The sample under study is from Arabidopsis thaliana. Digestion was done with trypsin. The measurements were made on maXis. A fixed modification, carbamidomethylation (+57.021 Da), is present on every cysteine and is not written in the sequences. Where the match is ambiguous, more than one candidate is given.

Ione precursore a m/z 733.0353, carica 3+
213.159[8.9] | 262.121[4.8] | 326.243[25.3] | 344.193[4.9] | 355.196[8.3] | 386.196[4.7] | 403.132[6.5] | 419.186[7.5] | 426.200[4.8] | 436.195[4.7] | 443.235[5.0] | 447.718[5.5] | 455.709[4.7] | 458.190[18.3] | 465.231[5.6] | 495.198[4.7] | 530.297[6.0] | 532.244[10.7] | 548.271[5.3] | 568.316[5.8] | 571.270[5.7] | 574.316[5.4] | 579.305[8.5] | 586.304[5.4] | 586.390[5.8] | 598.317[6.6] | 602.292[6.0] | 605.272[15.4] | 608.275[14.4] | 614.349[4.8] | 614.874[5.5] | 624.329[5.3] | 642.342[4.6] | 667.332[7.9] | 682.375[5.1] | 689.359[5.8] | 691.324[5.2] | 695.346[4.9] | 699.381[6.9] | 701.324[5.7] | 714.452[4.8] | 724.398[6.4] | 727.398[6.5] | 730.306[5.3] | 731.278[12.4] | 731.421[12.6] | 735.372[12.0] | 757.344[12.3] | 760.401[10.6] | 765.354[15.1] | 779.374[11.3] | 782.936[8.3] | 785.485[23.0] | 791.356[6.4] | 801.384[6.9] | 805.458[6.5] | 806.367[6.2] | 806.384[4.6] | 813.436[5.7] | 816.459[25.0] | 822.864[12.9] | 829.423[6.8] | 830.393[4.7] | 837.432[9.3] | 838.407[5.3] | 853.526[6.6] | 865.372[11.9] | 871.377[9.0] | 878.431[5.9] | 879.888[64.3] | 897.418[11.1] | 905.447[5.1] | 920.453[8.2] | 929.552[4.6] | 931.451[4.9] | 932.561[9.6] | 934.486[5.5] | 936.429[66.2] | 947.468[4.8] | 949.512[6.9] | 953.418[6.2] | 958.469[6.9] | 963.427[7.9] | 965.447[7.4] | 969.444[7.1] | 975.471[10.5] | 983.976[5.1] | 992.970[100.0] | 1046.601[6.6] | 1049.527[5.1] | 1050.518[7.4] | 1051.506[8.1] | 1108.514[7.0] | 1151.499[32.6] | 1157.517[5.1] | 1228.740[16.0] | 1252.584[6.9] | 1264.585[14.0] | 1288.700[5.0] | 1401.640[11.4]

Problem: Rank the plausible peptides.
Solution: VLLLNN(deam)QHLGMVMQWEDR
P(correct): 95%

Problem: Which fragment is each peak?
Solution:
  213.159 b2
  326.243 b3
  419.186 y3
  495.198 internal-NN(deam)QH
  605.272 y4
  701.324 y11(2+)
  765.354 y12(2+)
  822.864 y13(2+)
  871.377 y14-17(2+)
  879.888 y14(2+)
  936.429 y15(2+)
  963.427 y7
  983.976 y16-18(2+)
  992.970 y16(2+)
  1046.601 b9
  1049.527 y17(2+)
  1151.499 y9
  1264.585 y10
  1401.640 y11